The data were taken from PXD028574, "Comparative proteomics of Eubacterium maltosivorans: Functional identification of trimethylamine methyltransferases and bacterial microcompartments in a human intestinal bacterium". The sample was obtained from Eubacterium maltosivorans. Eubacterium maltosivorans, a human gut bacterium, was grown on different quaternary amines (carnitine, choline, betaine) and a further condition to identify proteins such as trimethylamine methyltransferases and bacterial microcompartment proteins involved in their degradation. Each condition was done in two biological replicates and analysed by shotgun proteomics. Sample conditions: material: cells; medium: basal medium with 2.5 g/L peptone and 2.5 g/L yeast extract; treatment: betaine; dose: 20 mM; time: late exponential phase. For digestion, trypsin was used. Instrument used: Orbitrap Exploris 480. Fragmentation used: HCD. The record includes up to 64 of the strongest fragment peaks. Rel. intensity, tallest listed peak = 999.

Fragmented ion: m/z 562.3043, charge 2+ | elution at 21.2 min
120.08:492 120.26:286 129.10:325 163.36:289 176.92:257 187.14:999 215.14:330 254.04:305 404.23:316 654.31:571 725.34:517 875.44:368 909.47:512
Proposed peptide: TIAIAGTFDSK, very likely, 90%
Monoisotopic mass: 1122.5921 Da
Mass error: +1.7 ppm
Explained intensity: 67%
Bond coverage: 3 of 10
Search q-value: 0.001
Organism: Eubacterium maltosivorans
Measured neutral mass: 1122.594 Da
Residues whose order the peaks leave open: T1-I2, A3-I4, G6-K11
Marked peaks:
120.08 492 immonium F
120.26 286 ?
129.10 325 y1-H2O
163.36 289 ?
176.92 257 ?
187.14 999 a2
215.14 330 b2
254.04 305 ?
404.23 316 ?
654.31 571 y6
725.34 517 y7
875.44 368 ?
909.47 512 y9